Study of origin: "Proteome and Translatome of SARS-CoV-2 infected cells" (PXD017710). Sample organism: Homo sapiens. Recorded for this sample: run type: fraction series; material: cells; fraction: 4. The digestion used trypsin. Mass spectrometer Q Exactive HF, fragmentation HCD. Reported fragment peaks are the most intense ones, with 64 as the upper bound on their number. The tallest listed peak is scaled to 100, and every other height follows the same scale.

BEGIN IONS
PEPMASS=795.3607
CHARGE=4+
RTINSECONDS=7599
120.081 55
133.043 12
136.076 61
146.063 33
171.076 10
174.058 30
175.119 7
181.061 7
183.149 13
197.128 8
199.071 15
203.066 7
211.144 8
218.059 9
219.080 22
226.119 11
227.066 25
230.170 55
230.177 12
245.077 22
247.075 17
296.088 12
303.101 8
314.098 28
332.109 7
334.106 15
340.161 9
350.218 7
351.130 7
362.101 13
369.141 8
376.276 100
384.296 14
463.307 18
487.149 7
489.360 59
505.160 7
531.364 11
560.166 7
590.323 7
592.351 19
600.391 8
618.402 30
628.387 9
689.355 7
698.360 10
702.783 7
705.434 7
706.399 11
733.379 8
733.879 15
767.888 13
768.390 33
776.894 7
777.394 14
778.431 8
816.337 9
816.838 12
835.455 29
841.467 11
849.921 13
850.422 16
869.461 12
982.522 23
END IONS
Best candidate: [+42.0106]-MEDSMDMDMSPLRPQNYLFGC[+57.0215]ELK[+229.1629]
Conf.: 0.90
Also possible: none
Modifications: acetylation on the N-terminus, carbamidomethylation on C21 and a TMT 6/10/11-plex tag on K24
Elemental formula: C132[13C]4H213N32[15N]O44S5
Calculated monoisotopic mass: 3177.4152 Da
Error: -0.5 ppm
Protein match: Nucleophosmin (NPM1, P06748)
Location: 1-24
Species: Homo sapiens
Observed mass: 3177.414 Da
Order taken from the database: D3-S4, M5-L18
Fragment annotation: imm. F at 120.081, imm. C(cam) at 133.043, imm. Y at 136.076, a1 at 146.063, b1 at 174.058, int(PL-CO) at 183.149, int(DS) at 203.066, int(PL) at 211.144, int(GC[+57.0215]) at 218.059, int(SM) at 219.080, int(PQ) at 226.119, int(ED-H2O) at 227.066, cleaved tag at 230.170, int(ED) at 245.077, int(MD) at 247.075, b2 at 303.101, int(EDS-H2O) at 314.098, int(EDS) at 332.109, int(DSM) at 334.106, int(PQN) at 340.161, int(DMD) at 362.101, y1 at 376.276, b4-H2O at 487.149, y2 at 489.360, b4 at 505.160, y3-H2O at 600.391, y3 at 618.402, int(PLRPQN) at 706.399, y4 at 778.431, y5 at 835.455, y6 at 982.522